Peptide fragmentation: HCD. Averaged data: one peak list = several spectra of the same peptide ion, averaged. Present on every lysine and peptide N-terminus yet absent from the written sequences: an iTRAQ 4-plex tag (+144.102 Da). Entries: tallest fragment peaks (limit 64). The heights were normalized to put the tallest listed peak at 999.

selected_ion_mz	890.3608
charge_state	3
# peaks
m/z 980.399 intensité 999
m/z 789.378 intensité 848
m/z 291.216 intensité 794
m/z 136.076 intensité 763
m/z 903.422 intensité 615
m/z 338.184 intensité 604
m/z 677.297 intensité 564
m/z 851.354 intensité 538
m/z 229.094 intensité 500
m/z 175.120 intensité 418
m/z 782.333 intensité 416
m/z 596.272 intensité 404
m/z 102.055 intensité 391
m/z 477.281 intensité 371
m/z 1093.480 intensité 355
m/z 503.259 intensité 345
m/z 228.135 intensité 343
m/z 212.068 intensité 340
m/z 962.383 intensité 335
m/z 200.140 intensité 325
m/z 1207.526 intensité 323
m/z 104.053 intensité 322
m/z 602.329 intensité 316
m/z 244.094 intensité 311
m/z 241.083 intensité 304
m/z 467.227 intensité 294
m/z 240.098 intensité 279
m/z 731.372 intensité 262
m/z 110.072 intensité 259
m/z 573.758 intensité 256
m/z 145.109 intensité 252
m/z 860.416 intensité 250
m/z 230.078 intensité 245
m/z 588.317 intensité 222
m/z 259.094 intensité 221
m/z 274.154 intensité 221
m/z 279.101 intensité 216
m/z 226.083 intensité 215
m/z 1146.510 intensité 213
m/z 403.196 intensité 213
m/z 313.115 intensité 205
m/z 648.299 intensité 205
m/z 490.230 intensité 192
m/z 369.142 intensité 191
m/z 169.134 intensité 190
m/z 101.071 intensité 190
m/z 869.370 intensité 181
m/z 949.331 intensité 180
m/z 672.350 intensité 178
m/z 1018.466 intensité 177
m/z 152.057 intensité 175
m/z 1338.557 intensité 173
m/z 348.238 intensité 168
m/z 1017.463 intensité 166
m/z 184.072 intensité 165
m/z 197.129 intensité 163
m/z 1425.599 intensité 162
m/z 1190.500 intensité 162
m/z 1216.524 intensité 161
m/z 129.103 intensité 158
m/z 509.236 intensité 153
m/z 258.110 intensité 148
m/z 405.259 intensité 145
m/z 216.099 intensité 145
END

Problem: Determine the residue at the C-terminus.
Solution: Arginine, symbol R.

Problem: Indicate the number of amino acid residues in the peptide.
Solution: The peptide has 21 residues.

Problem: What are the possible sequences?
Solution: EESGEINNESMNLES(ph)GEEEYR, 0.99

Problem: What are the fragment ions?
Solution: [(102.055, "imm(E)"), (104.053, "imm(M)"), (136.076, "imm(Y)"), (145.109, "cleaved tag"), (175.120, "y1+"), (200.140, "int IN-CO"), (216.099, "int NE-CO"), (226.083, "int NE-H2O"), (228.135, "int IN"), (229.094, "int NN"), (241.083, "int EE-H2O"), (244.094, "int NE"), (259.094, "int EE"), (274.154, "b1+"), (338.184, "y2+"), (403.196, "b2+"), (467.227, "y3+"), (490.230, "b3+"), (596.272, "y4+"), (782.333, "y6+"), (789.378, "b6+"), (851.354, "y7-H3PO4+"), (903.422, "b7+"), (949.331, "y7+"), (980.399, "y8-H3PO4+"), (1017.463, "b8+"), (1018.466, "b8+ M+1"), (1093.480, "y9-H3PO4+"), (1146.510, "b9+"), (1207.526, "y10-H3PO4+"), (1216.524, "b10-NH3+"), (1338.557, "y11-H3PO4+"), (1425.599, "y12-H3PO4+")]

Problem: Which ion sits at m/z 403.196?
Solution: The signal at m/z 403.196 corresponds to b2+, namely the first 2 residues (EE), charge 1+.

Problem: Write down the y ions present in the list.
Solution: y1, y2, y3, y4, y6 and y7.